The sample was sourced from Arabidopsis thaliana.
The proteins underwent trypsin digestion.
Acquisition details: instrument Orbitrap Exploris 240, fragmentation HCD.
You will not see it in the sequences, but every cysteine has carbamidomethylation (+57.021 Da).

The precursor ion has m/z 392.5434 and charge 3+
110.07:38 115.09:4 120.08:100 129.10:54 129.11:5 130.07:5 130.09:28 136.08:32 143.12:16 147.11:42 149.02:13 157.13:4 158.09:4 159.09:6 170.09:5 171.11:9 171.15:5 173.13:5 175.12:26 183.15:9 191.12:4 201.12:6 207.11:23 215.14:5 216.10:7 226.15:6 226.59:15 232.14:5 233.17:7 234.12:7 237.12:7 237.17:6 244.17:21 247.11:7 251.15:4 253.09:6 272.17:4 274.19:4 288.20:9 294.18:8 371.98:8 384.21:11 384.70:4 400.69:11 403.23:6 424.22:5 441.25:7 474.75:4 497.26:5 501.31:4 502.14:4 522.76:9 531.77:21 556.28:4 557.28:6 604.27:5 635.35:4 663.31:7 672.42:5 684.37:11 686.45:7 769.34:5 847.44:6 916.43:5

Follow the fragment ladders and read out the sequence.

The precursor ion at m/z 392.5434 carries charge 3+, so its neutral mass is 1174.608 Da.

From the C-terminus, the y series, with water plus one proton (19.018) as its origin:
y1 147.11: +128.09 = K
y2 294.18: +147.07 = F
y3 441.25: +147.07 = F
y4 556.28: +115.03 = D
y5 684.37: +128.09 = K
y6 847.44: +163.07 = Y
Remainder from the last y ion to MH+: 328.18 = unidentified residues

Partial sequence: [gap 328.18]YKDFFK.

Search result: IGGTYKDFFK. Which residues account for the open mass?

Gap 328.18 -> IGGT (328.175)
Whole peptide: calculated 1174.602 Da, measured 1174.608.

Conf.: very strong, 99%
What each peak is:
120.08,Imm-F
129.10,y(1)-H2O
147.11,y(1)
136.08,Imm-Y
130.09,y(1)-NH3
531.77,y(9)^2
143.12,a(2)
684.37,y(5)
522.76,y(9)-H2O^2
171.11,b(2)
294.18,y(2)
441.25,y(3)
216.10,internal GGT
847.44,y(6)
424.22,y(6)^2
474.75,y(7)^2
556.28,y(4)